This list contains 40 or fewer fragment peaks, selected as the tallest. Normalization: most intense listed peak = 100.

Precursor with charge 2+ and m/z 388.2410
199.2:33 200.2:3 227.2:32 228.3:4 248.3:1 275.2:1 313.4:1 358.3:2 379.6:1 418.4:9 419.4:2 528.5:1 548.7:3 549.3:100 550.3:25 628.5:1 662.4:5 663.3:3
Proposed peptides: {"LLMGITK": "very high"}
Mods: none | Mass error: +0.1 ppm | Explained intensity: 94% | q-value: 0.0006 | Observed mass: 774.467 Da | Residues the ladder does not order: G4-I5, T6-K7
Assignments: 199.2 a2, 227.2 b2, 248.3 y2, 358.3 b3, 418.4 y4, 419.4 y4 isotope, 528.5 b5, 549.3 y5, 550.3 y5 isotope, 662.4 y6, 663.3 y6 isotope

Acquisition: Cleaved with trypsin. Low-resolution MS/MS; allow 0.5 m/z on fragment masses.